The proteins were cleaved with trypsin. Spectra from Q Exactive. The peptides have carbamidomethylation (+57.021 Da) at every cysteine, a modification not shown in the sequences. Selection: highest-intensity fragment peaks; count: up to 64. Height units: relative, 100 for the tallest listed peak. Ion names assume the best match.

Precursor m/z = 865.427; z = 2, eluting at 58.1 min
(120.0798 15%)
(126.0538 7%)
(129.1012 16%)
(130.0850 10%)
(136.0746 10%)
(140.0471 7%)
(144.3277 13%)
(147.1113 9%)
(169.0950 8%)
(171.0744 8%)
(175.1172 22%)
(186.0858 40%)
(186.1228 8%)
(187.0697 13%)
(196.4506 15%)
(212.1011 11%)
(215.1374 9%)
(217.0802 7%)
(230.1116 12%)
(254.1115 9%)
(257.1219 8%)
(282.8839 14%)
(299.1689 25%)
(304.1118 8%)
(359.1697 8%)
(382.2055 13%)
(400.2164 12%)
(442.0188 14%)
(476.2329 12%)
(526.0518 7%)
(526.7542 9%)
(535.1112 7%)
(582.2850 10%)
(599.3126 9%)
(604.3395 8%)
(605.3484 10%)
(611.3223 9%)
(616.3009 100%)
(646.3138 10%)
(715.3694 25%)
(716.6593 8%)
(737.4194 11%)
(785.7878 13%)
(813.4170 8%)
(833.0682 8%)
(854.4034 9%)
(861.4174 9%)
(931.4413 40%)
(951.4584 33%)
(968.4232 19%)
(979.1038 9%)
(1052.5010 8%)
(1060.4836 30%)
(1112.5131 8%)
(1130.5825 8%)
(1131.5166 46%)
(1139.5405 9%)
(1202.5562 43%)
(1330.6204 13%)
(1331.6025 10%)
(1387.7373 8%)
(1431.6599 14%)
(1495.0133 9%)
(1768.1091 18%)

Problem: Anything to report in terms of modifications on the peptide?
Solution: Modifications to report: none.

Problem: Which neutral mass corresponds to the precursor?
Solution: M = (m/z − 1.00728) × 2 = 1728.839 Da.

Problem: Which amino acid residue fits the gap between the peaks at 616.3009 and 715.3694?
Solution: With a residue mass of 99.0684, valine (V) matches the gap of 99.0685.

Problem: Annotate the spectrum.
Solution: 616.3009 = y5 | 1131.5166 = y10 | 1202.5562 = y11 | 931.4413 = y8 | 186.0858 = b2 | 1060.4836 = y9 | 299.1689 = b3 | 715.3694 = y6 | 175.1172 = y1 | 1431.6599 = y13 | 382.2055 = b4-H2O | 1330.6204 = y12 | 230.1116 = internal-TQ | 400.2164 = b4 | 212.1011 = internal-TQ-H2O | 582.2850 = b6-NH3 | 215.1374 = internal-LT | 599.3126 = b6 | 217.0802 = internal-ES

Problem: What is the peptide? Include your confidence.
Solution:
1. ANLTQAAESEVPSQER	fairly high

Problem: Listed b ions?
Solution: b2, b3, b4 and b6.

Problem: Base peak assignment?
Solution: The m/z 616.3009 peak is y5, meaning the last 5 residues (PSQER), charge 1+.

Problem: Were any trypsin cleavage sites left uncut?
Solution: There are none.

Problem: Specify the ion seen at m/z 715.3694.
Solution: The annotation at m/z 715.3694 is y6, which stands for the last 6 residues (VPSQER), charge 1+.